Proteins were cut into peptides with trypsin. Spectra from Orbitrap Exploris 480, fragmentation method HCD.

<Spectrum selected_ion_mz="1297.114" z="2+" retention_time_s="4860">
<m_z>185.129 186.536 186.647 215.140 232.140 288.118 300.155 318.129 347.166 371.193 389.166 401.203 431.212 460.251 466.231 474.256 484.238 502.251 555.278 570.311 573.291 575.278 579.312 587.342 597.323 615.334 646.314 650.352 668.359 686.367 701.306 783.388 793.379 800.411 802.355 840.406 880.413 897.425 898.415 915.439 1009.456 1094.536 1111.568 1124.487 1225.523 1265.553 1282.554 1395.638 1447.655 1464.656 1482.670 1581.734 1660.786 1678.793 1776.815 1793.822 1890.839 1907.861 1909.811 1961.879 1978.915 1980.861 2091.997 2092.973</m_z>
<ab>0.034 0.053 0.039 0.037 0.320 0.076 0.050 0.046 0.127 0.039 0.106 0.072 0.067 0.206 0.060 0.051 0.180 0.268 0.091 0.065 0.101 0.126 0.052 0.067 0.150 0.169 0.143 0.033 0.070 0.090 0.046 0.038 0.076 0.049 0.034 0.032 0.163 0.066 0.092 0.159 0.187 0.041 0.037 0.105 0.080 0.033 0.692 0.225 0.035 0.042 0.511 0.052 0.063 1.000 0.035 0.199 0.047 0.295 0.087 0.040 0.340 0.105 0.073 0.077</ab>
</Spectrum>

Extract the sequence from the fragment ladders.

A neutral mass of 2592.213 Da follows from the precursor at m/z 1297.114 with charge 2+.

y ladder, starting at 19.018 for water plus a proton, read from the C-terminus:
y2 232.140: +213.122 = a gap, perhaps G + R, or N + V
y3 347.166: +115.026 = D
y4 460.251: +113.085 = L/I
y5 575.278: +115.027 = D
y6 646.314: +71.036 = A
y7 793.379: +147.065 = F
y8 880.413: +87.034 = S
y9 1009.456: +129.043 = E
y10 1124.487: +115.031 = D
y11 1225.523: +101.036 = T
y12 1282.554: +57.031 = G
y13 1395.638: +113.084 = L/I
y14 1482.670: +87.032 = S
y15 1581.734: +99.064 = V
y16 1678.793: +97.059 = P
y17 1793.822: +115.029 = D
y18 1907.861: +114.039 = N
y19 1978.915: +71.054 = A
y20 2091.997: +113.082 = L/I
Between the last y ion and the whole peptide (MH+): 501.22 = an open gap

The b series goes from the N-terminus, and its starting value is a proton (1.007):
b2 215.140: +214.133 = a gap, perhaps L/I + T
b4 431.212: +216.072 = a gap, perhaps D + T, or E + S
b5 502.251: +71.039 = A
b6 615.334: +113.083 = L/I
b7 686.367: +71.033 = A
b8 800.411: +114.044 = N
b9 915.439: +115.028 = D
b11 1111.568: +196.129 = a gap, perhaps P + V

Together the steps give [214.133 Da][216.072 Da]ALANDPVSLGTDESFADLD[213.122 Da], with each open stretch written as its mass. I and L are not distinguished.

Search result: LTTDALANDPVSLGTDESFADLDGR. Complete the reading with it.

214.133 = LT (calculated 214.132)
216.072 = TD (calculated 216.075)
213.122 = GR (calculated 213.123)
The whole peptide comes to 2592.219 Da, against 2592.213 measured.

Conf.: firm, 99%
Ions assigned: y_2 (232.140), y_3 (347.166), y_4 (460.251), y_5 (575.278), y_6 (646.314), y_7 (793.379), y_8 (880.413), y_9 (1009.456), y_10 (1124.487), y_11 (1225.523), y_12 (1282.554), y_13 (1395.638), y_14 (1482.670), y_15 (1581.734), y_16 (1678.793), y_17 (1793.822), y_17++ (897.425), y_18 (1907.861), y_19 (1978.915), y_20 (2091.997), b_2 (215.140), b_4 (431.212), b_5 (502.251), b_6 (615.334), b_7 (686.367), b_8 (800.411), b_9 (915.439), b_11 (1111.568), y_14-H2O (1464.656), y_16-H2O (1660.786), y_17-NH3 (1776.815), y_18-NH3 (1890.839), y_19-NH3 (1961.879), b_5-H2O (484.238), b_6-H2O (597.323), b_7-H2O (668.359), b_8-NH3 (783.388), b_9-NH3 (898.415), b_11-NH3 (1094.536), a_5 (474.256), a_6 (587.342), internal AL (185.129), internal TDA (288.118), internal DAL (300.155), internal TTD (318.129), internal DALA (371.193), internal TTDA (389.166), internal TDAL (401.203)